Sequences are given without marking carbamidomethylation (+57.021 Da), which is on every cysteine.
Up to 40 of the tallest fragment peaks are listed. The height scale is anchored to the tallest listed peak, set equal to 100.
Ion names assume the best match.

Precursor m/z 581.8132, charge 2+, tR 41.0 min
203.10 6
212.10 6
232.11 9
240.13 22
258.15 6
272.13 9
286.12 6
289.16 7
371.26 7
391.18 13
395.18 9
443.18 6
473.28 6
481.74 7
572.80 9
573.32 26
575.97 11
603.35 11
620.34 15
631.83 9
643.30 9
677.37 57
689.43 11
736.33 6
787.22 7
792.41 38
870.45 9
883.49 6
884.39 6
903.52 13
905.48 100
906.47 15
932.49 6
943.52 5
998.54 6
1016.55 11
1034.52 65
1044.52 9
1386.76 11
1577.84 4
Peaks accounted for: 240.13: b2-H2O+ | 272.13: y2-NH3+ | 289.16: y2+ | 473.28: y4+ | 620.34: y5+ | 677.37: y6+ | 792.41: y7+ | 905.48: y8+ | 1034.52: y9+
Best match: KEIDGFALNR
Assignment confidence: confident
Other candidates: none in contention
Chemical formula: C51H83N15O16; Theoretical neutral mass: 1161.6142 Da; Matched intensity: 54%; Cleavages seen: 7 of 9; Order not shown by the fragments: A7-L8, N9-R10

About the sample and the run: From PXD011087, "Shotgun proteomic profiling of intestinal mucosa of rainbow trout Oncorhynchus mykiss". The sample under study is from Oncorhynchus mykiss. Digestion protease: trypsin. The experiment used TripleTOF 5600 as its mass spectrometer.